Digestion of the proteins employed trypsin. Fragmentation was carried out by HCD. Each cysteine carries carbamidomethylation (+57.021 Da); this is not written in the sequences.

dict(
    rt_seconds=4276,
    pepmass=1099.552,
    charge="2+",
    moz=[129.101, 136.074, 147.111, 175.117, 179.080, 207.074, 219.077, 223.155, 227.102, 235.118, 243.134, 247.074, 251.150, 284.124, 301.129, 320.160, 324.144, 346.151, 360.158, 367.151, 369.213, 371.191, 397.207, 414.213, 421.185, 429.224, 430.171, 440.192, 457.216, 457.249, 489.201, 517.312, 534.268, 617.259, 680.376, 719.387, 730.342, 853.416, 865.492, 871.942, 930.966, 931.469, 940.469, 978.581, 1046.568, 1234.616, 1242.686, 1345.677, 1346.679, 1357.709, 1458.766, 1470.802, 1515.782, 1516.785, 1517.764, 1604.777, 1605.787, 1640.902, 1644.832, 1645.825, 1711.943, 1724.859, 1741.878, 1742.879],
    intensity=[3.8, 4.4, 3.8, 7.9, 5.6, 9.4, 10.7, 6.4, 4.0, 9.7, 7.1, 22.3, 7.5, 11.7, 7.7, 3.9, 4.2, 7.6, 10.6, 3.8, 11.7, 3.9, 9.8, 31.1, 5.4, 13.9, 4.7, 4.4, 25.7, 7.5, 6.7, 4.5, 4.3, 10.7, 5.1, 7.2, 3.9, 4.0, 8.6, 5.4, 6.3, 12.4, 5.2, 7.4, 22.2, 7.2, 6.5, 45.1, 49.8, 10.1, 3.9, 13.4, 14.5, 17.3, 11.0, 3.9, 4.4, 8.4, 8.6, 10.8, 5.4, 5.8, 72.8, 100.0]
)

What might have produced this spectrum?
(+43.01)-YLHPEGLPSDYTISFLFR
P(correct): 99%

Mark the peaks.
1742.879: y15 iso1; 1741.878: y15; 1346.679: y11 iso1; 1345.677: y11; 457.216: b3; 1046.568: y8; 1516.785: y13 iso1; 1515.782: y13; 429.224: a3; 931.469: y16-NH3²⁺; 284.124: internal-PEG; 1645.825: y14 iso1; 397.207: internal-PEGL; 207.074: b1; 1644.832: y14; 865.492: y7-H2O; 175.117: y1; 930.966: y16-H2O²⁺; 1724.859: y15-NH3; 179.080: a1; 421.185: internal-HPEG; 136.074: immonium Y; 853.416: b7; 320.160: b2; 1458.766: y12

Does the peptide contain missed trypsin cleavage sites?
No site was missed.